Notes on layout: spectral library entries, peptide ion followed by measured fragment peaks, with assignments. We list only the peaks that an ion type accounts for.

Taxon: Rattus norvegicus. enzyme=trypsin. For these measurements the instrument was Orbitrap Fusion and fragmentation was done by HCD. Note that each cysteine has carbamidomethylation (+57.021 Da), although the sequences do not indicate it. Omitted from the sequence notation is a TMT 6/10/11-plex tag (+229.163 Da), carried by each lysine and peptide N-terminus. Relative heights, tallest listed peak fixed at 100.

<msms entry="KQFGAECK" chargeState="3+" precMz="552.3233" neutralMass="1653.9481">
<peak_mz>230.171 294.219 358.249 376.278 431.783 460.294 495.813 536.309 560.334 587.430 665.352 736.389 793.410 940.479 1068.538</peak_mz>
<rel_int>100.00 8.60 13.85 18.46 8.98 12.68 9.23 19.17 12.01 7.51 11.00 6.38 18.02 12.30 9.54</rel_int>
<ion>"whole tag" "b1++" "b2++" "y1" "b3++" "b4++" "b5++" "y2" "b6++" "b1" "y3" "y4" "y5" "y6" "y7"</ion>
</msms>
Confidence in the match: confident, 99%

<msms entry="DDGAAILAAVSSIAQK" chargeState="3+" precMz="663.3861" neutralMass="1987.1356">
<peak_mz>185.128 230.170 376.276 460.224 487.309 504.335 543.334 575.372 588.283 631.325 659.320 688.456 744.409 772.404 775.488 862.520 885.489 956.525 1027.563</peak_mz>
<rel_int>5.08 41.38 40.72 4.57 7.54 25.29 14.51 50.44 16.70 4.58 85.35 10.99 7.89 100.00 8.91 15.48 19.13 13.57 10.19</rel_int>
<ion>"int. AI" "whole tag" "y1" "b2" "y2-NH3" "y2" "y9-H2O++" "y3" "b4" "a5" "b5" "y4" "a6" "b6" "y5" "y6" "b7" "b8" "b9"</ion>
</msms>
Confidence in the match: confident, 99%

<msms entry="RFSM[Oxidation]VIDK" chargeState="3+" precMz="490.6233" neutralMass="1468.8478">
<peak_mz>193.639 230.170 310.690 376.276 384.208 469.291 516.313 603.346 604.387 703.409 703.456 750.381 802.478 1030.589</peak_mz>
<rel_int>9.54 59.38 12.34 67.68 6.61 100.00 7.53 27.27 35.55 9.94 8.33 8.18 10.72 7.57</rel_int>
<ion>"b1++" "whole tag" "b3++" "y1" "b4++" "prec-CH4SO+++" "b2-NH3" "b3-NH3" "y3" "b4-CH4SO" "y4" "b4-NH3" "b5-CH4SO" "b7-CH4SO"</ion>
</msms>
Confidence in the match: confident, 99%

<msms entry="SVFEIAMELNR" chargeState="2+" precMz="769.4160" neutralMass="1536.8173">
<peak_mz>120.081 158.092 175.119 230.170 261.090 272.135 277.118 289.162 289.208 317.203 332.128 388.277 402.246 416.271 563.340 664.388 692.383 733.367 805.467 846.450 876.504</peak_mz>
<rel_int>19.87 16.96 58.25 100.00 13.10 32.71 24.11 11.21 27.86 63.13 12.50 26.81 34.01 40.33 29.86 16.48 93.85 11.58 33.89 18.54 43.51</rel_int>
<ion>"F immonium" "y1-NH3" "y1" "whole tag" "int. ME" "y2-NH3" "int. FE" "y2" "a1" "b1" "int. AME" "a2" "y3" "b2" "b3" "a4" "b4" "y6" "b5" "y7" "b6"</ion>
</msms>
Confidence in the match: confident, 99%

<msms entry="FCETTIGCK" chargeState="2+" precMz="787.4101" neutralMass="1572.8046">
<peak_mz>230.170 290.081 349.244 376.276 377.239 509.275 536.307 537.270 593.328 638.317 666.312 706.412 739.365 767.360 807.460 840.412 850.396 868.408 908.507 909.511 981.491</peak_mz>
<rel_int>100.00 6.24 15.04 14.44 18.87 9.62 8.48 11.58 23.93 12.34 14.42 8.23 5.06 12.13 4.10 6.07 5.25 10.86 3.81 4.36 3.47</rel_int>
<ion>"whole tag" "int. CE" "a1" "y1" "b1" "a2" "y2" "b2" "y3" "a3" "b3" "y4" "a4" "b4" "y5" "a5" "b5-H2O" "b5" "y6" "y6 M+1" "b6"</ion>
</msms>
Confidence in the match: confident, 99%